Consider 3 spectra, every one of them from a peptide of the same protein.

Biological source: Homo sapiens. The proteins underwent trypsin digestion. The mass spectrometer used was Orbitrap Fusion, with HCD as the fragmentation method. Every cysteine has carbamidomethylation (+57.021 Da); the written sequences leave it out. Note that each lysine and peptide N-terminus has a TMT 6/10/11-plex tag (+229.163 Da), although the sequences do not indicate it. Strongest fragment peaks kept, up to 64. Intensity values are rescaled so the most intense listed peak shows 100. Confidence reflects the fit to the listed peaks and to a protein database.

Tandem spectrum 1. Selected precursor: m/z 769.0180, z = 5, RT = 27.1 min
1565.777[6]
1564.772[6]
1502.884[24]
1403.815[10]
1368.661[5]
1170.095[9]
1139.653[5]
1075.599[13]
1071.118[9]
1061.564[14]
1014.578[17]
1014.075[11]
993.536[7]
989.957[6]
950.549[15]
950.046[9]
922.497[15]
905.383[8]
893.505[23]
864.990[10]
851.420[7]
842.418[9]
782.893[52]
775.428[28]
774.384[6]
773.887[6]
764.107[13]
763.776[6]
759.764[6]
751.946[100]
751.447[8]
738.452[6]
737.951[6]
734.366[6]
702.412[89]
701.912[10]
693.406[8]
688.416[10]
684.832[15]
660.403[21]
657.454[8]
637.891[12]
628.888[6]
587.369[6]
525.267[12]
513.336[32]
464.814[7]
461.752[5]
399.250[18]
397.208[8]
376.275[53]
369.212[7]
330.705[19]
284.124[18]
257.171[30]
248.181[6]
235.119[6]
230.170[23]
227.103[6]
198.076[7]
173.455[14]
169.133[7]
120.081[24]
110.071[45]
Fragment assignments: 110.07 is imm. H; 120.08 is imm. F; 227.10 is int. PE; 230.17 is cleaved tag; 235.12 is int. HP; 257.17 is y2(2+); 284.12 is int. PEG; 330.71 is y3(2+); 376.28 is y1; 397.21 is int. PEGL; 461.75 is y5(2+); 464.81 is b4(2+); 513.34 is y2; 525.27 is int. PEGLQ; 587.37 is b7(2+); 628.89 is b8-H2O(2+); 637.89 is b8(2+); 660.40 is y3; 684.83 is y10(2+); 693.41 is b9-H2O(2+); 702.41 is b9(2+); 734.37 is y11(2+); 751.95 is b10(2+); 759.76 is b17(3+); 773.89 is y12-H2O(2+); 774.38 is y12-NH3(2+); 775.43 is y4; 782.89 is y12(2+); 842.42 is y13-H2O(2+); 851.42 is y13(2+); 864.99 is b12(2+); 893.51 is b13(2+); 922.50 is y5; 950.05 is b14(2+); 950.55 is b14(2+)+i; 993.54 is y6; 1014.08 is b15(2+); 1014.58 is b15(2+)+i; 1170.10 is y19(2+); 1368.66 is y10; 1403.82 is b9; 1502.88 is b10; 1564.77 is y12; 1565.78 is y12+i
Call: LKVEGSTTEVPEGLQLHPVGCGTAFDFHK
Estimated probability: 99%
Other contenders: none close

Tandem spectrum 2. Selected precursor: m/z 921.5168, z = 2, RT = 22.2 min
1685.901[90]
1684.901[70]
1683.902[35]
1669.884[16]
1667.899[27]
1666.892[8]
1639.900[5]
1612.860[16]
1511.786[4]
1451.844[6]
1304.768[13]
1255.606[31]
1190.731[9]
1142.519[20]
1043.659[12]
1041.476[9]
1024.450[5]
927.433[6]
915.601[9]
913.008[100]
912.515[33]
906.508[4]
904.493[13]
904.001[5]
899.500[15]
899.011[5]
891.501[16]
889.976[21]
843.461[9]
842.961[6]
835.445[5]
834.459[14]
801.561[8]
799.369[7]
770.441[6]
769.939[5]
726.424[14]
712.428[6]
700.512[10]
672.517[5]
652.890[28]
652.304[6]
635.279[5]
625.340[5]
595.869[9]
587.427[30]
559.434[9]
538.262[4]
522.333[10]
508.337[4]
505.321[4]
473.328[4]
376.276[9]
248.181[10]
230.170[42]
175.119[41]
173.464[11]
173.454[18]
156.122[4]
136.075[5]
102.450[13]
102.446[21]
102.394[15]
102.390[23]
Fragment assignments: 175.12 is y1; 230.17 is cleaved tag; 522.33 is b5(2+); 538.26 is y4; 559.43 is a1; 587.43 is b1; 595.87 is b6(2+); 635.28 is y5-NH3; 652.30 is y5; 652.89 is b7(2+); 672.52 is a2; 700.51 is b2; 726.42 is b8(2+); 769.94 is b9(2+); 770.44 is b9(2+)+i; 799.37 is y6; 801.56 is b3; 834.46 is b10(2+); 912.52 is precursor-H2O(2+); 913.01 is precursor-NH3(2+); 915.60 is b4; 927.43 is y7; 1024.45 is y8-NH3; 1041.48 is y8; 1043.66 is b5; 1142.52 is y9; 1190.73 is b6; 1255.61 is y10; 1304.77 is b7; 1451.84 is b8; 1667.90 is b10
Call: KLTNQFNFSER
Estimated probability: 99%
Other contenders: none close

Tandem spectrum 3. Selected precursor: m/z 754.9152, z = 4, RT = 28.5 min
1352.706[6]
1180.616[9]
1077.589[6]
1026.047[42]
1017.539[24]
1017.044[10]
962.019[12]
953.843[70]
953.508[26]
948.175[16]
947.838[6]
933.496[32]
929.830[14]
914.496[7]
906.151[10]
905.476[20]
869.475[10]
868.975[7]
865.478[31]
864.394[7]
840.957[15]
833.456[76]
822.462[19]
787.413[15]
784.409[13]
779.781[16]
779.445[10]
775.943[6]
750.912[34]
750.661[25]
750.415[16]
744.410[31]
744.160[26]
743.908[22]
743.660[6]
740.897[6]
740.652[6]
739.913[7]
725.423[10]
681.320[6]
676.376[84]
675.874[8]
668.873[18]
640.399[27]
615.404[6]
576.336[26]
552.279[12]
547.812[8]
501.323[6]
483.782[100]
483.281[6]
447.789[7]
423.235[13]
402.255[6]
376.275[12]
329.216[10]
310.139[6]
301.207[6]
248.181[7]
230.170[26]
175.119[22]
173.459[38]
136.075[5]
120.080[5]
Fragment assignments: 120.08 is imm. F; 175.12 is y1; 230.17 is cleaved tag; 301.21 is b1; 310.14 is int. PPD; 329.22 is b4(2+); 402.26 is b2; 423.24 is y3; 483.78 is b7(2+); 501.32 is b3; 547.81 is b8(2+); 552.28 is y4; 576.34 is y7(2+); 640.40 is b4-NH3; 668.87 is b10(2+); 676.38 is y9(2+); 681.32 is y5; 725.42 is b11(2+); 750.42 is precursor-H2O(4+); 750.66 is precursor-NH3(4+); 750.91 is precursor-NH3(4+)+i; 775.94 is b12(2+); 779.45 is b17(3+); 779.78 is b17(3+)+i; 784.41 is y11(2+); 787.41 is y18(3+); 822.46 is b18(3+); 833.46 is b13(2+); 840.96 is y12(2+); 865.48 is b19(3+); 868.98 is b14(2+); 869.48 is b14(2+)+i; 905.48 is y13(2+); 906.15 is y21(3+); 914.50 is b20(3+); 933.50 is b15(2+); 948.18 is b21(3+); 953.51 is y14-NH3(2+); 962.02 is y14(2+); 1017.04 is y15-H2O(2+); 1017.54 is y15-NH3(2+); 1026.05 is y15(2+); 1077.59 is b8-NH3; 1180.62 is y18(2+)
Call: ATVRPPDQLELTDAELKEEFTR
Estimated probability: 99%
Other contenders: none close

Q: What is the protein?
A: Dynein axonemal intermediate chain 1 (DNAI1, Q9UI46).

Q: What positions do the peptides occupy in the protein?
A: ATVRPPDQLELTDAELKEEFTR (47-68), KLTNQFNFSER (187-197), LKVEGSTTEVPEGLQLHPVGCGTAFDFHK (478-506).

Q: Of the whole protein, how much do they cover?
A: 62 of 699 amino acid residues (9%).